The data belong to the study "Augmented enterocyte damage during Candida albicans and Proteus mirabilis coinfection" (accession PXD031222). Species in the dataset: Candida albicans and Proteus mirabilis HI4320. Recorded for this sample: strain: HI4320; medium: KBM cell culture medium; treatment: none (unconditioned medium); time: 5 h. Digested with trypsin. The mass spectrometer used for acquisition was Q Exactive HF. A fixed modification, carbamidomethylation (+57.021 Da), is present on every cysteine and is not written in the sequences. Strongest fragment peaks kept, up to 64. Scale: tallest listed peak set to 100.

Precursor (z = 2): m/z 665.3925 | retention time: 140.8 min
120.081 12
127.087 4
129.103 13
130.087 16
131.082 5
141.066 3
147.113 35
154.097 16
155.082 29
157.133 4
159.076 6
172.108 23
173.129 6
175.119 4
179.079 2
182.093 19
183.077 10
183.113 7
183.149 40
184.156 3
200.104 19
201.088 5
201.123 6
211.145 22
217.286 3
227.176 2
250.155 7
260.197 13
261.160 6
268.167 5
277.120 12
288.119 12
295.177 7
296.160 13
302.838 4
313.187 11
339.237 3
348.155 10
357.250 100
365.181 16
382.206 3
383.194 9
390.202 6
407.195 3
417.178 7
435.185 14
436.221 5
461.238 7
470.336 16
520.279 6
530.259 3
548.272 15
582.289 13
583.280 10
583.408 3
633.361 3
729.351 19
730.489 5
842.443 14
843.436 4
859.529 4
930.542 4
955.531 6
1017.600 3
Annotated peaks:
mz,ion
147.113,y1+ +K
260.197,y2+ +I
357.250,y3+ +P
470.336,y4+ +I
730.489,y6+ +FI
859.529,y7+ +E
1017.600,y9+ +SA
200.104,b2+ +QA
313.187,b3+ +L
129.103,y1-H2O+
130.087,y1-NH3+
339.237,y3-H2O+
182.093,b2-H2O+
183.077,b2-NH3+
295.177,b3-H2O+
296.160,b3-NH3+
382.206,b4-H2O+
383.194,b4-NH3+
582.289,b6-H2O+
583.280,b6-NH3+
729.351,b7-H2O+
842.443,b8-H2O+
955.531,b9-H2O+
172.108,a2+
131.082,int(SA-CO)
141.066,int(SA-H2O)
159.076,int(SA)
173.129,int(LS-CO)
183.113,int(LS-H2O)
183.149,int(IP-CO)
201.088,int(AE)
201.123,int(LS)
211.145,int(IP)
227.176,int(II)
261.160,int(FI)
277.120,int(EF)
288.119,int(SAE)
348.155,int(AEF)
390.202,int(EFI)
435.185,int(SAEF)
461.238,int(AEFI)
120.081,imm F
Hits:
* QALSAEFIIPIK (0.99)
Molecular formula: C63H104N14O17
Mass error: +0.0 ppm
Share of listed intensity explained: 79%
Bond coverage: 8 of 11
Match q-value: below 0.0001
Source protein: Transcriptional regulator (PMI0982, B4EVK6)
Order taken from the database: Q1-A2, S4-A5, F7-I8